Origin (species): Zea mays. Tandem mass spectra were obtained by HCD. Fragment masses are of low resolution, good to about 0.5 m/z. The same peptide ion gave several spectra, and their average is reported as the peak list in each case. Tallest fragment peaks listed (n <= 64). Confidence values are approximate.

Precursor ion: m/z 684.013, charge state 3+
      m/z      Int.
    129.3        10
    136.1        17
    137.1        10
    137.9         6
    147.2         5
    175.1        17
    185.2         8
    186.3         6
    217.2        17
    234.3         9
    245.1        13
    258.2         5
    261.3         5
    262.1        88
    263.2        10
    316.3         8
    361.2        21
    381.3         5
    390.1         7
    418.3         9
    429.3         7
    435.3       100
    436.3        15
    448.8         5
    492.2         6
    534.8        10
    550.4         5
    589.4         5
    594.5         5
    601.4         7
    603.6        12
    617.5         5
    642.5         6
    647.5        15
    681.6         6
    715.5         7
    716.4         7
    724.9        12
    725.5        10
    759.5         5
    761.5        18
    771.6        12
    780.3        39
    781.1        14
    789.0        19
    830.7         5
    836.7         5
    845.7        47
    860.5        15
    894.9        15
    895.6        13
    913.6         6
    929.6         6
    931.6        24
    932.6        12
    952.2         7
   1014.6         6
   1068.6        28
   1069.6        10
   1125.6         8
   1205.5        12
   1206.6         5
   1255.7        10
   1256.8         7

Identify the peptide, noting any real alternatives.
1. FNVIQSGVHHAVNPDPYR, 99%

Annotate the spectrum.
136.1 is Imm-Y, 175.1 is y1, 234.3 is a2, 245.1 is b2-NH3, 262.1 is b2, 361.2 is b3, 381.3 is y6²⁺, 418.3 is y3-NH3, 435.3 is y3, 436.3 is y3+i, 534.8 is y9²⁺, 550.4 is y4, 594.5 is y10-H2O²⁺, 603.6 is y10²⁺, 647.5 is y5, 681.6 is y12²⁺, 724.9 is y13²⁺, 761.5 is y6, 780.3 is y14-H2O²⁺ or y14-NH3²⁺, 789.0 is y14²⁺, 845.7 is y15²⁺, 860.5 is y7, 894.9 is y16²⁺, 913.6 is y8-H2O, 929.6 is b17-H2O²⁺, 931.6 is y8, 932.6 is y8+i, 952.2 is y17²⁺, 1068.6 is y9, 1069.6 is y9+i, 1205.5 is y10, 1206.6 is y10+i

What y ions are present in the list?
y1, y3, y4, y5, y6, y7, y8, y9, y10, y12, y13, y14, y15, y16 and y17.